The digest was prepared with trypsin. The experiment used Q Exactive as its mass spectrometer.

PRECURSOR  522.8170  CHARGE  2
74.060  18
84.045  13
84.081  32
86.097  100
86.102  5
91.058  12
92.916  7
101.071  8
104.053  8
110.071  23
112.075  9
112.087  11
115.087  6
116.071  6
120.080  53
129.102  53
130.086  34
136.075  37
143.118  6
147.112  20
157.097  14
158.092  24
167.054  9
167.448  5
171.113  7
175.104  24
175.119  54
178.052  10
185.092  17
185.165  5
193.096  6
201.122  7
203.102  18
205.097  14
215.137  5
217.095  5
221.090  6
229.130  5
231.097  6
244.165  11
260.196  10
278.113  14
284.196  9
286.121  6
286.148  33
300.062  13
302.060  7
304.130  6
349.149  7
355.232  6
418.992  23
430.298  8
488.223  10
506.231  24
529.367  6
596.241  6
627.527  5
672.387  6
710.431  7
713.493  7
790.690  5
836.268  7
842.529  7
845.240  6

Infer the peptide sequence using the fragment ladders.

The precursor is at m/z 522.8170, its charge is 2+, and its neutral mass is 1043.619 Da.

The y-ion series, read from the C-terminus, with a start of 19.018 (water plus a proton):
y1 147.112: +128.094 = K
y2 260.196: +113.084 = L/I
y4 430.298: +170.102 = tentatively A + V, or G + L/I, order unknown
y5 529.367: +99.069 = V
y7 713.493: +184.126 = tentatively A + L/I, order unknown
y8 842.529: +129.036 = E
How far from the last y ion to MH+? 202.10 = maybe T + T

Result: (202.10 Da)E(184.126 Da)V(170.102 Da)LK, incomplete where a mass is shown. Read L as L or I.

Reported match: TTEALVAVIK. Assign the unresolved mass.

TT weighs 202.095, for the gap of 202.10.
AL weighs 184.121, for the gap of 184.126.
AV weighs 170.106, for the gap of 170.102.
Calculated mass 1043.623 Da; observed 1043.619 Da.

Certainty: 99%
Fragment annotation: 86.097 immonium L/I | 129.102 y1-H2O | 130.086 y1-NH3 | 84.081 immonium K-NH3 | 147.112 y1 | 203.102 b2 | 74.060 a1 | 185.092 b2-H2O | 84.045 immonium E-H2O | 260.196 y2 | 284.196 int ALV | 430.298 y4 | 842.529 y8 | 713.493 y7 | 529.367 y5 | 355.232 int ALVA